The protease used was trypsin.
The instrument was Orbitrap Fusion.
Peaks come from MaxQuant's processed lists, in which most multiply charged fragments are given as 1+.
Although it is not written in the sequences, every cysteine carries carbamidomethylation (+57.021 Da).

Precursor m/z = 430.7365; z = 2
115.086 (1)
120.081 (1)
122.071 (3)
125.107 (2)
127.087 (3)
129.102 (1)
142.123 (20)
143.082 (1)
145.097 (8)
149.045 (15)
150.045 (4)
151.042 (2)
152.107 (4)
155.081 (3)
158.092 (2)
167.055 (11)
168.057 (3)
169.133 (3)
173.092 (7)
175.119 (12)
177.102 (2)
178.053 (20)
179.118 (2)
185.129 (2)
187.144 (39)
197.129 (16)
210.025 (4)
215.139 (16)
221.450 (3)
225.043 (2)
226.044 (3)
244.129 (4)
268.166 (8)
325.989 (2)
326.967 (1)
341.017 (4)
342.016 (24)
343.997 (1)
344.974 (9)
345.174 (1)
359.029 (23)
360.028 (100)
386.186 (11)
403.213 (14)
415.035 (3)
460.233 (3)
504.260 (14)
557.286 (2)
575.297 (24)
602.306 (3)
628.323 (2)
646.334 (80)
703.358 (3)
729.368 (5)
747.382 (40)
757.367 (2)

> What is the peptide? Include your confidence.
ITAATPMR
Confidence in the match: 99%
Other candidates: none

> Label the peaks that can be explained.
646.334: y6; 747.382: y7; 187.144: a2; 575.297: y5; 215.139: b2; 197.129: b2-H2O; 403.213: y3; 504.260: y4; 175.119: y1; 386.186: y3-NH3; 145.097: int TA-CO; 268.166: b3-H2O; 173.092: int TA; 729.368: y7-H2O; 244.129: int TAA; 155.081: int TA-H2O; 158.092: y1-NH3; 628.323: y6-H2O; 557.286: y5-H2O; 115.086: int AA-CO; 345.174: int TAAT; 143.082: int AA

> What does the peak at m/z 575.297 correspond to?
You are looking at y5 at m/z 575.297, which corresponds to the last 5 residues (ATPMR), charge 1+.

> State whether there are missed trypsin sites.
Missed sites: 0.

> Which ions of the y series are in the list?
y1, y3, y4, y5, y6 and y7.

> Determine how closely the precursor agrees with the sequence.
Using the theoretical m/z of 430.7366, one obtains an error of -0.1 ppm.